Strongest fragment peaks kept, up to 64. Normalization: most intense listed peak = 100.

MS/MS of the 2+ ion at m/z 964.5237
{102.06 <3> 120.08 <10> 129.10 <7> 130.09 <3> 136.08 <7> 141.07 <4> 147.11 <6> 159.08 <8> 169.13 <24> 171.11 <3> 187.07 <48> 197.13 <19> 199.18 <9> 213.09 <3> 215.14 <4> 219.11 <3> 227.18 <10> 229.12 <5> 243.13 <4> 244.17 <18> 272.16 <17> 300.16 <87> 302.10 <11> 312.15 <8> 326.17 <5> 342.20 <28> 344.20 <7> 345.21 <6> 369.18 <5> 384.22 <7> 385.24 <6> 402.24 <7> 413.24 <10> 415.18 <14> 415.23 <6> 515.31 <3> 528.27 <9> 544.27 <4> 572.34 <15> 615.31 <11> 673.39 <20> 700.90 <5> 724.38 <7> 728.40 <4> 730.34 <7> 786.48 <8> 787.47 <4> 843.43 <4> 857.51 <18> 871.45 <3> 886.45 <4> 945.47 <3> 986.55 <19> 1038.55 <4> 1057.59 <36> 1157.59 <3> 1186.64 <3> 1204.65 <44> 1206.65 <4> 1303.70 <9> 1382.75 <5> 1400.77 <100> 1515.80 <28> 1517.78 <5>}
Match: GELLDPVFAEAITGLGTPK (0.99)
PTMs: none | Theoretical neutral mass: 1927.0302 Da | Share of listed intensity explained: 88% | Cleavages seen: 15 of 18 | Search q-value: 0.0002 | Taxon: Danio rerio | Measured neutral mass: 1927.033 Da | Order not shown by the fragments: G1-E2, P6-V7, G14-L15
Peak labels: y14 (1400.77) | b3 (300.16) | b2 (187.07) | y12 (1204.65) | y11 (1057.59) | y15 (1515.80) | int. LLD (342.20) | int. PV-CO (169.13) | y7 (673.39) | y10 (986.55) | int. PV (197.13) | y2 (244.17) | y9 (857.51) | a3 (272.16) | y6 (572.34) | int. PVFAEA (615.31) | imm. F (120.08) | b4 (413.24) | int. LL (227.18) | b5 (528.27) | int. LL-CO (199.18) | y8 (786.48) | int. DPV (312.15) | a2 (159.08) | int. PVF (344.20) | b7 (724.38) | y4-H2O (384.22) | y1-H2O (129.10) | y4 (402.24) | y1 (147.11) | a4 (385.24) | y3 (345.21) | int. PVFA (415.23) | y14++ (700.90) | int. LDP (326.17) | int. LD (229.12) | int. PVFAE (544.27) | int. EL (243.13) | int. IT (215.14) | int. GL (171.11) | int. FA (219.11) | b8 (871.45) | y1-NH3 (130.09) | y12-H2O (1186.64) | int. DP (213.09) | imm. E (102.06)

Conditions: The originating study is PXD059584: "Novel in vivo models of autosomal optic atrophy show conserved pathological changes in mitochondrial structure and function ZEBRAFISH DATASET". organism=Danio rerio. The sample: material: larval heads. Enzyme used for proteolysis: trypsin. Measurements were performed with Q Exactive as the instrument. Processing: isotope clusters collapsed and converted to charge 1; other peaks left as measured.